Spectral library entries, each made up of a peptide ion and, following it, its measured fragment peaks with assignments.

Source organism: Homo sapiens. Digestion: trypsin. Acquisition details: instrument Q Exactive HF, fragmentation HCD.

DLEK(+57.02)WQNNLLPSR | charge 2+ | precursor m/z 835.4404
-----
120.081 (rel. 5)
129.102 (rel. 15)
130.087 (rel. 1)
136.076 (rel. 8)
141.102 (rel. 11)
143.118 (rel. 2)
147.113 (rel. 2)
159.078 (rel. 1)
159.092 (rel. 5) (imm. W)
169.097 (rel. 22)
175.119 (rel. 18) (y(1))
186.124 (rel. 26)
197.129 (rel. 2)
201.123 (rel. 22) (a(2))
210.025 (rel. 2)
226.118 (rel. 3)
227.102 (rel. 2)
229.118 (rel. 13) (b(2))
245.125 (rel. 2) (y(2)-NH3)
252.135 (rel. 2)
262.151 (rel. 2) (y(2))
270.145 (rel. 2)
276.167 (rel. 2)
280.130 (rel. 22)
284.124 (rel. 2)
297.155 (rel. 4) (internal-EK(+57.02)-H2O)
298.139 (rel. 6)
299.172 (rel. 1)
311.182 (rel. 4)
315.166 (rel. 5) (internal-EK(+57.02))
337.150 (rel. 2)
341.192 (rel. 5) (y(3)-H2O)
342.177 (rel. 13) (y(3)-NH3)
345.226 (rel. 4)
355.164 (rel. 2)
358.161 (rel. 2) (b(3))
359.204 (rel. 100) (y(3))
395.156 (rel. 2)
455.263 (rel. 2) (y(4)-NH3)
472.288 (rel. 20) (y(4))
498.258 (rel. 2)
512.236 (rel. 1)
525.265 (rel. 5) (b(4)-H2O)
526.252 (rel. 5) (b(4)-NH3)
540.248 (rel. 2)
579.295 (rel. 1)
585.291 (rel. 2)
585.373 (rel. 9) (y(5))
605.716 (rel. 2)
608.308 (rel. 1)
626.402 (rel. 4)
630.305 (rel. 1)
634.342 (rel. 2)
648.349 (rel. 2) (y(10)-NH3(2+))
648.841 (rel. 2)
656.858 (rel. 18) (y(10)(2+))
667.303 (rel. 2)
694.318 (rel. 2)
699.419 (rel. 9) (y(6))
701.359 (rel. 6) (a(5))
703.193 (rel. 2)
704.091 (rel. 2)
708.875 (rel. 7)
712.337 (rel. 2) (b(5)-NH3)
729.354 (rel. 11) (b(5))
740.219 (rel. 3)
746.388 (rel. 5)
777.919 (rel. 2) (y(12)(2+))
778.429 (rel. 2)
796.432 (rel. 2) (y(7)-NH3)
813.456 (rel. 29) (y(7))
818.428 (rel. 2)
826.931 (rel. 10) (prec-NH3(2+))
829.453 (rel. 6)
830.468 (rel. 6)
840.390 (rel. 2) (b(6)-NH3)
857.415 (rel. 5) (b(6))
923.502 (rel. 5) (y(8)-H2O)
924.496 (rel. 12) (y(8)-NH3)
941.518 (rel. 54) (y(8))
971.458 (rel. 2) (b(7))
1018.500 (rel. 14)
1083.562 (rel. 2)
1085.511 (rel. 5) (b(8))
1110.566 (rel. 7) (y(9)-NH3)
1111.553 (rel. 2)
1127.595 (rel. 62) (y(9))
1131.580 (rel. 4)
1181.559 (rel. 3) (b(9)-NH3)
1198.601 (rel. 9)
1199.580 (rel. 6)
1278.613 (rel. 2)
1294.646 (rel. 2) (b(10)-NH3)
1296.680 (rel. 2)
1311.684 (rel. 2) (b(10))
1312.705 (rel. 16) (y(10))
1313.686 (rel. 8)
1314.723 (rel. 2)
1316.670 (rel. 2)
1441.738 (rel. 5) (y(11))
-----
Probability: 0.90

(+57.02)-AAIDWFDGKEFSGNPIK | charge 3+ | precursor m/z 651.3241
-----
136.076 (rel. 6)
143.045 (rel. 2)
147.113 (rel. 14) (y(1))
155.082 (rel. 7)
157.134 (rel. 6) (internal-AI-CO)
159.078 (rel. 2)
159.092 (rel. 44) (imm. W)
170.060 (rel. 4)
172.108 (rel. 100) (a(2))
175.119 (rel. 7)
183.149 (rel. 15) (internal-PI-CO)
185.129 (rel. 2) (internal-AI)
186.124 (rel. 5) (internal-GK)
187.087 (rel. 4)
187.143 (rel. 3)
200.103 (rel. 56) (b(2))
201.123 (rel. 5) (internal-ID-CO)
211.144 (rel. 5) (internal-PI)
215.138 (rel. 2)
229.118 (rel. 6) (internal-ID)
260.197 (rel. 4) (y(2))
263.103 (rel. 2) (internal-FD)
268.166 (rel. 4)
274.119 (rel. 25) (internal-DW-CO)
284.103 (rel. 5)
288.204 (rel. 16)
289.134 (rel. 4)
295.145 (rel. 2)
300.156 (rel. 8) (internal-AID)
302.114 (rel. 24) (internal-DW)
306.160 (rel. 8)
309.144 (rel. 2)
313.187 (rel. 4) (b(3))
337.126 (rel. 2)
357.249 (rel. 32) (y(3))
415.198 (rel. 10) (internal-IDW)
428.214 (rel. 7) (b(4))
430.203 (rel. 2)
432.157 (rel. 4)
448.221 (rel. 2) (internal-FDGK)
449.181 (rel. 8) (internal-DWF)
458.242 (rel. 4)
464.283 (rel. 2)
471.293 (rel. 4) (y(4))
504.277 (rel. 2)
528.314 (rel. 9) (y(5))
538.787 (rel. 8) (y(10)(2+))
577.258 (rel. 5)
594.775 (rel. 2)
596.300 (rel. 8) (y(11)(2+))
615.345 (rel. 16) (y(6))
617.362 (rel. 7)
634.296 (rel. 4)
669.836 (rel. 16) (y(12)(2+))
677.292 (rel. 2)
716.434 (rel. 10)
720.335 (rel. 6)
721.329 (rel. 2)
754.368 (rel. 4) (y(13)-NH3(2+))
762.414 (rel. 24) (y(7))
762.875 (rel. 22) (y(13)(2+))
763.384 (rel. 28) (y(13)(2+) isotope)
774.921 (rel. 2)
811.378 (rel. 4) (y(14)-H2O(2+))
811.890 (rel. 4)
818.327 (rel. 3)
820.391 (rel. 22) (y(14)(2+))
831.462 (rel. 4)
833.960 (rel. 4)
835.350 (rel. 7)
866.466 (rel. 5)
866.980 (rel. 4)
868.922 (rel. 2)
873.446 (rel. 5) (y(8)-H2O)
876.932 (rel. 15) (y(15)(2+))
877.435 (rel. 19) (y(15)(2+) isotope)
882.996 (rel. 5)
891.456 (rel. 31) (y(8))
893.452 (rel. 2)
912.456 (rel. 5) (y(16)(2+))
933.016 (rel. 4)
965.414 (rel. 2)
982.421 (rel. 8)
1019.558 (rel. 8) (y(9))
1076.570 (rel. 24) (y(10))
1168.508 (rel. 4)
1169.512 (rel. 5)
1173.589 (rel. 4) (y(11)-H2O)
1174.578 (rel. 7) (y(11)-NH3)
1191.598 (rel. 34) (y(11))
1193.588 (rel. 8)
1194.617 (rel. 2)
1248.527 (rel. 2)
1266.518 (rel. 4)
1283.537 (rel. 9)
1321.648 (rel. 2) (y(12)-NH3)
1338.666 (rel. 17) (y(12))
1396.613 (rel. 5)
1397.626 (rel. 6)
1467.641 (rel. 3)
-----
Probability: 0.85